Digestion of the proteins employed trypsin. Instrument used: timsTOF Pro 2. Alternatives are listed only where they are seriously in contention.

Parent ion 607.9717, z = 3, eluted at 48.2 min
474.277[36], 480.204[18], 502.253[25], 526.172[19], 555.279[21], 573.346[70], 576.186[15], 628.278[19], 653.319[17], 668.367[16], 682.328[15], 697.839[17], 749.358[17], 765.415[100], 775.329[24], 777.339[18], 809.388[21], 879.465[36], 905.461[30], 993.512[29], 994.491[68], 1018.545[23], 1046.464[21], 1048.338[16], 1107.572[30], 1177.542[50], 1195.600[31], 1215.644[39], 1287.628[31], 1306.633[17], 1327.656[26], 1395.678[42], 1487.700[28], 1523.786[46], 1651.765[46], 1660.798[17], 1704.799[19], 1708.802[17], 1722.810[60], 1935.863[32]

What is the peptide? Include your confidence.
1. VAEQAESIDNPLHEAAK | firm

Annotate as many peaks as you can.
{"555.279": "y5", "668.367": "y6", "765.415": "y7", "879.465": "y8", "994.491": "y9", "1107.572": "y10", "697.839": "y13(2+)", "1651.765": "y15", "1722.810": "y16", "628.278": "b6", "1306.633": "y12-NH3", "653.319": "y12-H2O(2+)", "1704.799": "y16-H2O"}

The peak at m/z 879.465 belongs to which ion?
The peak at m/z 879.465 is the ion y8, which here means the last 8 residues (NPLHEAAK), charge 1+.

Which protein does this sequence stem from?
Osteoclast-stimulating factor 1 (OSTF1, Q92882), residues 66 to 82.

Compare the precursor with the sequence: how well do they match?
The calculated m/z equals 607.9708; accordingly, the error equals +1.5 ppm.